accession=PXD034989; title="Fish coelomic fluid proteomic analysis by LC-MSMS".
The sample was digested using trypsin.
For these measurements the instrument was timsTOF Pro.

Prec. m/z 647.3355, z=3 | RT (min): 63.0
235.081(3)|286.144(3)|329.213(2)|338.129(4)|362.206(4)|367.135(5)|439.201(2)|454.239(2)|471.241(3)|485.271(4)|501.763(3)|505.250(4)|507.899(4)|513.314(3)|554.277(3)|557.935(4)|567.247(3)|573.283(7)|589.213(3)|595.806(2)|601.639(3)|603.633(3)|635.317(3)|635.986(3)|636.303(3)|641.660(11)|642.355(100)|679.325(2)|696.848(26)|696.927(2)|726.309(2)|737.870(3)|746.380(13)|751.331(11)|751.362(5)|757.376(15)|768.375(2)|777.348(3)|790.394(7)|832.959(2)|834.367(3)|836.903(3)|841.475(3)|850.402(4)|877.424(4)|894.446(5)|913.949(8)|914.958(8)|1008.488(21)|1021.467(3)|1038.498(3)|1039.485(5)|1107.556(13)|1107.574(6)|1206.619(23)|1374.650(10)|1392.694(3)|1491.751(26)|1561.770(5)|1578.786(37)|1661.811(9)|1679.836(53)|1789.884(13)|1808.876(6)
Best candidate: LFTSVGEVVNHDPVVGDR
How sure: 99%
Modifications: none | Formula: C85H134N24O28 | Theoretical neutral mass: 1938.9799 Da | Precursor mass error: +2.4 ppm | Cleavages seen: 11 of 17 | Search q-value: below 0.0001 | Measured neutral mass: 1938.985 Da
Identified fragments: b3 = 362.206 | int NHD = 367.135 | y10(2+) = 554.277 | prec-NH3(3+) = 641.660 | y6 = 642.355 | y13(2+) = 696.848 | y14-NH3(2+) = 737.870 | y14(2+) = 746.380 | y7 = 757.376 | y8-NH3 = 877.424 | y8 = 894.446 | y17(2+) = 913.949 | y9 = 1008.488 | y10 = 1107.556 | y11 = 1206.619 | y13 = 1392.694 | y14 = 1491.751 | y15-NH3 = 1561.770 | y15 = 1578.786 | y16-H2O = 1661.811 | y16 = 1679.836 | y17-H2O = 1808.876